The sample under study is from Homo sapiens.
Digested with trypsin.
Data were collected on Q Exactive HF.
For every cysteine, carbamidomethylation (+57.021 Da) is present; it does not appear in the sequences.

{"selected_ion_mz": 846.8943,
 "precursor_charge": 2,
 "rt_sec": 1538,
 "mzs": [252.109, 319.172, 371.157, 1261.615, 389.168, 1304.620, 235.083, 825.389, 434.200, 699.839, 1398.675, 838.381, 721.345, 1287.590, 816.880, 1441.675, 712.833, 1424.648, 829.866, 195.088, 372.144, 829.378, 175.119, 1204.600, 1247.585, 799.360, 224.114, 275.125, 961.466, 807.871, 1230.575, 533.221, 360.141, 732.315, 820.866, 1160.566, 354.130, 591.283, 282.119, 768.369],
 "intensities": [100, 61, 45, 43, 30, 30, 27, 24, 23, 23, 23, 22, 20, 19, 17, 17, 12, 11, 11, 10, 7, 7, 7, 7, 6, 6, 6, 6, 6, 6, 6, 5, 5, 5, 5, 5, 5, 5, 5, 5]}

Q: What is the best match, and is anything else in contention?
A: NHHGSAQEQLR[Deamidated]DGSR
Probability: 85%
Competing matches: something else 15%

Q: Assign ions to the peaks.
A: 175.119 [y1]; 319.172 [y3]; 434.200 [y4]; 591.283 [y5]; 961.466 [y8]; 1160.566 [y10]; 1304.620 [y12]; 1441.675 [y13]; 721.345 [y13 2+]; 252.109 [b2]; 389.168 [b3]; 533.221 [b5]; 732.315 [b7]; 1230.575 [y11-NH3]; 1287.590 [y12-NH3]; 1424.648 [y13-NH3]; 712.833 [y13-NH3 2+]; 235.083 [b2-NH3]; 371.157 [b3-H2O]; 372.144 [b3-NH3]; 224.114 [a2]; 838.381 [p-NH3 2+]; 195.088 [int(HG)]; 275.125 [int(HH)]; 282.119 [int(HGS)]